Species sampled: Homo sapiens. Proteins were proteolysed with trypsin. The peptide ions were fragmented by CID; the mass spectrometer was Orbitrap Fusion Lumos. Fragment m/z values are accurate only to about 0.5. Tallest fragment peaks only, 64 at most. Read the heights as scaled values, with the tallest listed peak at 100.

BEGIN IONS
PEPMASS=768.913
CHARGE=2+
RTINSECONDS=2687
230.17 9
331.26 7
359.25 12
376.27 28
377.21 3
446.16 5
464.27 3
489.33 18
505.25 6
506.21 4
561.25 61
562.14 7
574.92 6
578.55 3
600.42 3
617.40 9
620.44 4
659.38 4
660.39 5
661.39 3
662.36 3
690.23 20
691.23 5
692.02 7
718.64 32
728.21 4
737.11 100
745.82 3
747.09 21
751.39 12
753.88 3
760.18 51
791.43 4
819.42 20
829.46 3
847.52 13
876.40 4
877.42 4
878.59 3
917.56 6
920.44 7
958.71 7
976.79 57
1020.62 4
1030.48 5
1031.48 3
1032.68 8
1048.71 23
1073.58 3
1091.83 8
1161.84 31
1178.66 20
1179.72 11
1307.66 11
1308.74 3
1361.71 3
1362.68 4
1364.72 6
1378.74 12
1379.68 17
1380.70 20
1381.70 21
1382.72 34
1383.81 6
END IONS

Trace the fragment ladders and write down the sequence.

The neutral mass of the precursor (m/z 768.913, 2+) is 1535.811 Da.

y ions in order from the C-terminus, measured from water plus a proton (19.018):
y1 376.27: +357.25 = K(+229.16)
y2 489.33: +113.06 = L/I
y3 617.40: +128.07 = Q
y4 718.64: +101.24 = T
y5 847.52: +128.88 = E
y6 976.79: +129.27 = E
y8 1178.66: +201.87 = a gap that fits A + M, or D + S, or T + T (order open)
Subtracting the last y ion from MH+: 358.16 = E with the terminal +229.16

b ladder, read from the N-terminal end, beginning with a proton (1.007):
b1 359.25: +358.24 = E with the terminal +229.16
b2 446.16: +86.91 = S
b3 561.25: +115.09 = D
b4 690.23: +128.98 = E
b5 819.42: +129.19 = E
b6 920.44: +101.02 = T
b7 1048.71: +128.27 = Q
b8 1161.84: +113.13 = L/I
Delta mass, final b ion to full peptide (MH+ minus water): 356.97 = K(+229.16)

Spectrum assigned to (tmt)-ESDEETQIK(tmt) (calc. 1535.808 Da). These steps cannot tell L from I.

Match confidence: 0.99
Fragment matches:
561.25	b3
976.79	y6
760.18	prec-H2O²⁺
718.64	y4
1161.84	b8
376.27	y1
1048.71	b7
819.42	b5
1178.66	y8
690.23	b4
489.33	y2
847.52	y5
359.25	b1
1179.72	y8 iso1
617.40	y3
920.44	b6
958.71	y6-H2O
331.26	a1
562.14	b3 iso1
446.16	b2
1030.48	b7-H2O
691.23	b4 iso1
791.43	a5
377.21	y1 iso1
600.42	y3-NH3
662.36	a4
1073.58	y7-H2O
829.46	y5-H2O